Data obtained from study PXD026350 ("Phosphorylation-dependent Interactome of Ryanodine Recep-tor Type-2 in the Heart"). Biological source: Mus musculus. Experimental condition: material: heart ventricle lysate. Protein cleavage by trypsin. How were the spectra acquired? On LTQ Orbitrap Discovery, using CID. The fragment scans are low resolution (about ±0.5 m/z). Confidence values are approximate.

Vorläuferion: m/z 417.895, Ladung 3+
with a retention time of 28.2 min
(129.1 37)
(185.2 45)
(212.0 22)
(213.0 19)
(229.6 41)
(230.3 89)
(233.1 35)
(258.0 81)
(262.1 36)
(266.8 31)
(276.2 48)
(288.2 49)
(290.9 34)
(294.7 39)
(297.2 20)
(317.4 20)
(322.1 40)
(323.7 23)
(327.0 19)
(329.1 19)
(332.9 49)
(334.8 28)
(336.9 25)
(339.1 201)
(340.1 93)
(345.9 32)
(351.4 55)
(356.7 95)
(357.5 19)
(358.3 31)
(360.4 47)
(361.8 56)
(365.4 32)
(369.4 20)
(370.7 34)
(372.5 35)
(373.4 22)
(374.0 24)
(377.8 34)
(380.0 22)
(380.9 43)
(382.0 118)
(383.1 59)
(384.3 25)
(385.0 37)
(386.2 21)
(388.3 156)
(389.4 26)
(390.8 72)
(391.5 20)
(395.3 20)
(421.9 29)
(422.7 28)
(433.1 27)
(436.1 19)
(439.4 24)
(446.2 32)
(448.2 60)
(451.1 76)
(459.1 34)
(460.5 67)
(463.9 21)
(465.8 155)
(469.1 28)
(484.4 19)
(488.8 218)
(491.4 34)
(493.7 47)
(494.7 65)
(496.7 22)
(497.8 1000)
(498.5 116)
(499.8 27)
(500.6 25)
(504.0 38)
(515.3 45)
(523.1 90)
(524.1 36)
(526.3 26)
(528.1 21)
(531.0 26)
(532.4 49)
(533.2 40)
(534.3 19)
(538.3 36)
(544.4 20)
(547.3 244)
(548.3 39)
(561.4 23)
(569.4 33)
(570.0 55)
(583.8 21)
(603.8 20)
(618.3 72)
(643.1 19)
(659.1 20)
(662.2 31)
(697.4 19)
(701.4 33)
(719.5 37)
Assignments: 230.3 -> a2, 258.0 -> b2, 448.2 -> y4, 488.8 -> y9-H2O++, 497.8 -> y9++, 547.3 -> y10++, 618.3 -> y6
Candidate: [Carbamidomethyl]-TVM[Oxidation]KTGLDSVK
ID confidence: 80%
Precursor neutral mass: 1250.663 Da